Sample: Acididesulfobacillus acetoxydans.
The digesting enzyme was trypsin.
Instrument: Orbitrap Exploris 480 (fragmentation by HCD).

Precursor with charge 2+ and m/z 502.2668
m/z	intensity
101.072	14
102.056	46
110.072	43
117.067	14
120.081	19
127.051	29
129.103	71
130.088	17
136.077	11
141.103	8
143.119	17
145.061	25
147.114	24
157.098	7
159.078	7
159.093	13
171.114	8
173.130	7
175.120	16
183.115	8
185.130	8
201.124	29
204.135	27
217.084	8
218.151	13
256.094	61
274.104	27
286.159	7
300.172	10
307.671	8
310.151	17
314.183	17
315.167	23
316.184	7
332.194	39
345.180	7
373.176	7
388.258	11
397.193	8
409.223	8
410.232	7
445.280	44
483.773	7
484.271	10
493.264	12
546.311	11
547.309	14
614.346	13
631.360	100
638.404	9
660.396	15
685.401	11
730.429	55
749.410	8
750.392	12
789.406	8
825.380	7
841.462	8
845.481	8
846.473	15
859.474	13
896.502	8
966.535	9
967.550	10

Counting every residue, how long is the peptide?
Residue count: 9.

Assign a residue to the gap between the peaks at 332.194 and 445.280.
Measured gap 113.086 versus residue mass 113.084: a match to leucine or isoleucine (L/I).

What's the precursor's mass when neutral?
1002.519 Da, obtained as 2 × (m/z − 1.00728).

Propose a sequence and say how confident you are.
GSEVWLQGK - 0.99

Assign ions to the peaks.
y5 631.360, y1-H2O 129.103, b3-H2O 256.094, y6 730.429, immonium E 102.056, y4 445.280, y3 332.194, b2-H2O 127.051, b3 274.104, y2 204.135, b2 145.061, y1 147.114, y3-NH3 315.167, y1-NH3 130.088, y3-H2O 314.183, a2 117.067, immonium Q 101.072, immonium W 159.093, y7 859.474, prec-H2O^2 493.264, int(WL) 300.172, int(SE) 217.084, y7-H2O 841.462, y5-NH3^2 307.671, a4 345.180, b4 373.176, int(VW) 286.159, y5^2 316.184

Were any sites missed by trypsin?
None were missed.

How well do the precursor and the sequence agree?
Calc. m/z 502.2640, error +5.6 ppm.

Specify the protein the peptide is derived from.
3-phosphoshikimate 1-carboxyvinyltransferase (aroA, A0A8S0W8S4), residues 68 to 76.

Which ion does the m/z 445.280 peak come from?
mz=445.280; ion=y4; description=the last 4 residues (LQGK), charge 1+